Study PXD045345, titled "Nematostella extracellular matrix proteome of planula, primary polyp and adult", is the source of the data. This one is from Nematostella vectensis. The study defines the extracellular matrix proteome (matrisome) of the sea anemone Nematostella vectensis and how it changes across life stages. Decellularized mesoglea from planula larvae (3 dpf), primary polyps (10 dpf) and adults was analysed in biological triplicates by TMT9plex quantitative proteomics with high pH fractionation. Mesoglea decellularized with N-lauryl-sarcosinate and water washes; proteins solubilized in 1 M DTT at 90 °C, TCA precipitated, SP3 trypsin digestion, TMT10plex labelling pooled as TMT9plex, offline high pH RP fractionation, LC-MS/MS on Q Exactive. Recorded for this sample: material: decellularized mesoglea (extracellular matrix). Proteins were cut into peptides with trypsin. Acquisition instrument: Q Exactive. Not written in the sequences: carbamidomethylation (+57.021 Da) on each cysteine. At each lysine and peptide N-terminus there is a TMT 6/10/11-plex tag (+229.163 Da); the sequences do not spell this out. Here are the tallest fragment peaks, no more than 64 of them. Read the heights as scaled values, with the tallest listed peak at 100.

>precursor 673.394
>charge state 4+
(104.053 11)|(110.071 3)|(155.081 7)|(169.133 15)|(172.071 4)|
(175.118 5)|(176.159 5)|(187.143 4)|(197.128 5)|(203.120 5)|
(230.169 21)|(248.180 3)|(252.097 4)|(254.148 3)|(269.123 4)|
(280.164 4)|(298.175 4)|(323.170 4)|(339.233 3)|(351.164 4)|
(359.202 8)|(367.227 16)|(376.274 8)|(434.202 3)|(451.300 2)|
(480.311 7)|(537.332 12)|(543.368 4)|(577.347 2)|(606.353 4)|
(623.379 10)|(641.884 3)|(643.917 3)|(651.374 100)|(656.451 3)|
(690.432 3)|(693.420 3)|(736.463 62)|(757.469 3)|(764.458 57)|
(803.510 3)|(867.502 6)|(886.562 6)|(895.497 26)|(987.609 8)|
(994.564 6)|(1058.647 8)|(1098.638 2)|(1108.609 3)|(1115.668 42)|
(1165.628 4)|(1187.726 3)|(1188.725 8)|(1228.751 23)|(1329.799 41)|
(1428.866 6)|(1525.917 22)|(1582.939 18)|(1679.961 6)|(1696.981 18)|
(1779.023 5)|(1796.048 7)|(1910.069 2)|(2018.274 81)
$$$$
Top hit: HIGNIMVNGPVTLGATGLKPSR
Confidence: secure
Other contenders: -
Monoisotopic mass: 2689.5467 Da
Cleavages seen: 18 of 21
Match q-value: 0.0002
Measured neutral mass: 2689.547 Da
Order taken from the database: G17-K19, P20-S21
Explained peaks: b4 at 651.374, a5 at 736.463, b5 at 764.458, y9 at 1115.668, y11 at 1329.799, b6 at 895.497, y10 at 1228.751, y13 at 1525.917, intact tag at 230.169, y14 at 1582.939, y15 at 1696.981, b1 at 367.227, internal PV-CO at 169.133, b3 at 537.332, Imm-M at 104.053, a4 at 623.379, y3 at 359.202, y7 at 987.609, y8 at 1058.647, y16 at 1796.048, internal GP at 155.081, b2 at 480.311, y15-NH3 at 1679.961, y6 at 886.562, y12 at 1428.866, b7 at 994.564, a6 at 867.502, internal PV at 197.128, y1 at 175.118, y16-NH3 at 1779.023, b9 at 1165.628, internal PVT at 298.175, internal NGP at 269.123, internal PVT-H2O at 280.164, internal GN at 172.071, b8 at 1108.609, internal GPV at 254.148, Imm-H at 110.071, a1 at 339.233, y17-NH3 at 1910.069, y9-NH3 at 1098.638